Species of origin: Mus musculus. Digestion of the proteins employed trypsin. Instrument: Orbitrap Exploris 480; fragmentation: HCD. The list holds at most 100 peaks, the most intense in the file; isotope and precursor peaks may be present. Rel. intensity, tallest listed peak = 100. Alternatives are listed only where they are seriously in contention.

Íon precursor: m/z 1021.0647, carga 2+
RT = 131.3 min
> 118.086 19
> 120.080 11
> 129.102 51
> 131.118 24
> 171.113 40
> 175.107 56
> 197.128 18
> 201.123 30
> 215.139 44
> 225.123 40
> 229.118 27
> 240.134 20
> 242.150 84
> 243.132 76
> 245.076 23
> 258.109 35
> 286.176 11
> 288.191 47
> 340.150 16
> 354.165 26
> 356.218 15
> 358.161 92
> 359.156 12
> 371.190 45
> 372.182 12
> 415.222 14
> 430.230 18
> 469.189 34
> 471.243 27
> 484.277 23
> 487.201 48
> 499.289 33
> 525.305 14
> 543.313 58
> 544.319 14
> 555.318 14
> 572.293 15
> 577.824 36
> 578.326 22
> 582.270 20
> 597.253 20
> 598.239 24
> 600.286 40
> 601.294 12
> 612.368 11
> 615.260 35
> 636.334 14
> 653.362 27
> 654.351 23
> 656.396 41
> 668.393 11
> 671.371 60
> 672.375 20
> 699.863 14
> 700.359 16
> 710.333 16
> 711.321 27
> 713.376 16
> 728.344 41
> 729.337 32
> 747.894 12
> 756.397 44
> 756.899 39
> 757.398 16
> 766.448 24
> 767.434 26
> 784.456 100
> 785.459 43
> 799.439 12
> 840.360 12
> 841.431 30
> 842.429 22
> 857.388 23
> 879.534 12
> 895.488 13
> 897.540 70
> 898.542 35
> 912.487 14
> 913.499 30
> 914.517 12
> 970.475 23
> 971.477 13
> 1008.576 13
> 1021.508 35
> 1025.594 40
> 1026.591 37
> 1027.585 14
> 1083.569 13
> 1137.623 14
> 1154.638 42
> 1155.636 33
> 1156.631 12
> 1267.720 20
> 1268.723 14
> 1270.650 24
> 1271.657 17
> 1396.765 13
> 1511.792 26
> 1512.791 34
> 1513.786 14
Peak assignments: 118.086 = y1 +V, 175.107 = y2 +G, 288.191 = y3 +L, 242.150 = b2 +IQ, 499.289 = b4 +KE, 671.371 = b6 +TA, 784.456 = b7 +L, 897.540 = b8 +L, 1025.594 = b9 +Q, 1154.638 = b10 +E, 577.824 = b10²⁺, 1267.720 = b11 +L, 1396.765 = b12 +E, 1511.792 = b13 +D, 756.397 = b13²⁺, 225.123 = b2-NH3, 653.362 = b6-H2O, 654.351 = b6-NH3, 766.448 = b7-H2O, 767.434 = b7-NH3, 879.534 = b8-H2O, 1008.576 = b9-NH3, 1137.623 = b10-NH3, 747.894 = b13-NH3²⁺, 286.176 = internal TAL, 340.150 = internal LED-H2O, 356.218 = internal LEL, 358.161 = internal LED, 371.190 = internal LQE, 430.230 = internal KETA, 471.243 = internal LEDL, 484.277 = internal LLQE, 487.201 = internal ELED, 578.326 = b10²⁺ isotope, 672.375 = b6 isotope, 756.899 = b13²⁺ isotope, 757.398 = b13²⁺ 2nd isotope, 785.459 = b7 isotope, 898.542 = b8 isotope, 1026.591 = b9 isotope, 1155.636 = b10 isotope, 1156.631 = b10 2nd isotope, 1268.723 = b11 isotope, 1512.791 = b13 isotope, 1513.786 = b13 2nd isotope
Peptide call: IQKETALLQELEDLELGV (confidence 90%)
Modifications: none | Formula: C90H153N21O32 | Calculated monoisotopic mass: 2040.0991 Da | Matched intensity: 53% | Bonds covered: 13 of 17 | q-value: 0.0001 | Protein: Eukaryotic translation initiation factor 2A (Eif2a, Q8BJW6) | Position in protein: 564-581 | Taxon: Mus musculus | Observed mass: 2040.115 Da